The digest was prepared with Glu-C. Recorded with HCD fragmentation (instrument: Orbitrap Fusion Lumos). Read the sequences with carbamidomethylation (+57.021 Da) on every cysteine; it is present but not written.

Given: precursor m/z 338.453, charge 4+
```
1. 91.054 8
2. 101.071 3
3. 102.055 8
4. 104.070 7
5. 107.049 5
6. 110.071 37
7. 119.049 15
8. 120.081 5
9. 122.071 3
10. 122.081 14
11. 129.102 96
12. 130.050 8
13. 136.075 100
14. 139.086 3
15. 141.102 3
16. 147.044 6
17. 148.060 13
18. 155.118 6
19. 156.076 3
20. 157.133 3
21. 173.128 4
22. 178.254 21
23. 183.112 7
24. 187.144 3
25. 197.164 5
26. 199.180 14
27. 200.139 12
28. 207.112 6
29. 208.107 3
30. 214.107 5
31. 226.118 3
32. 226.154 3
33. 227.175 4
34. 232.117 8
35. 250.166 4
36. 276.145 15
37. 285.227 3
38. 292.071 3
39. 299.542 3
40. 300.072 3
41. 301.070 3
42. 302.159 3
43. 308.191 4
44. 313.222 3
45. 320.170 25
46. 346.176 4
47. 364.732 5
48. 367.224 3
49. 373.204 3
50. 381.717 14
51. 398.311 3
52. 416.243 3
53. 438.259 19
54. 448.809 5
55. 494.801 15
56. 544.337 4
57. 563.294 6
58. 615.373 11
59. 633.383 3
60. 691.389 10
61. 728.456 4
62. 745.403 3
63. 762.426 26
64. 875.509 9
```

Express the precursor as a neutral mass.
1349.783 Da, the result of (m/z minus 1.00728) times 4.

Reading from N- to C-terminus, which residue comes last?
Glutamate, i.e. E.

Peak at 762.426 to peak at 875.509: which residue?
Delta = 113.083; match: leucine or isoleucine (L/I) (residue mass 113.084).

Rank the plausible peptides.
{"YAKLLAKRMKE": "almost certain"}

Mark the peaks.
imm E: 102.06
y1-H2O: 130.05
imm Y: 136.08
y1: 148.06
a2: 207.11
int AKL: 313.22
b3-NH3: 346.18
y6-NH3^2+: 373.20
y6^2+: 381.72
int KRM: 416.24
y7^2+: 438.26
y8^2+: 494.80
int KRMK: 544.34
y4: 563.29
y5: 691.39
y6-NH3: 745.40
y6: 762.43
y7: 875.51